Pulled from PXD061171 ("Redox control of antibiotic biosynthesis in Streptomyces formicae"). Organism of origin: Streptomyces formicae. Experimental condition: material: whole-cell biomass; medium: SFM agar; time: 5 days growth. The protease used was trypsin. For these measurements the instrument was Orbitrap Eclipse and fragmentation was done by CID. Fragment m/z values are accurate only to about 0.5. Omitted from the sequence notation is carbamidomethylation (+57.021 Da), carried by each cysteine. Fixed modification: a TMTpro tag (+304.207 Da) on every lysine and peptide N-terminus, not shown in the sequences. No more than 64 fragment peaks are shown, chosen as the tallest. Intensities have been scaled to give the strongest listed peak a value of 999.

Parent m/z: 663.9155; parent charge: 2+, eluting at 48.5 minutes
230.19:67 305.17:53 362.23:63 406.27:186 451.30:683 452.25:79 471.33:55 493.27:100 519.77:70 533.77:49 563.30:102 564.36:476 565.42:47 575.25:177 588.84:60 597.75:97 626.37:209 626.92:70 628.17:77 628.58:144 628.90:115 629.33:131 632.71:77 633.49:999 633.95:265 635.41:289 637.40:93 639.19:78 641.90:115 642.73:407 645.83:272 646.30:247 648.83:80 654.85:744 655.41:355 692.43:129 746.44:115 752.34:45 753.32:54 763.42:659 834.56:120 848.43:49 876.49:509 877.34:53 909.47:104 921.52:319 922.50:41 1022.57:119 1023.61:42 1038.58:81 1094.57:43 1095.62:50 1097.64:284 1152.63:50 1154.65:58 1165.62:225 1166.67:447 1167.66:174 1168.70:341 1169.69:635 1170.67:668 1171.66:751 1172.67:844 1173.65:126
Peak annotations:
mz,ion
451.30,y_1 +K
692.43,y_3 +QI
834.56,y_5 +AA
921.52,y_6 +S
406.27,b_1 +T
493.27,b_2 +S
635.41,b_4 +AA
876.49,b_6 +QI
848.43,a_6
564.36,y_2 or b_3
746.44,y_4-17 or b_5-17
763.42,y_4 or b_5
654.85,precursor-18^2
452.25,y_1 M+1
877.34,b_6 M+1
922.50,y_6 M+1
Proposed sequence: TSAAQIK, 0.99
Theoretical neutral mass: 1325.8164 Da
Mass error: +0.0 ppm
Bonds covered: 4 of 6
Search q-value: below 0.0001
Organism: Streptomyces formicae
Neutral mass: 1325.816 Da
Residues whose order the peaks leave open: Q5-I6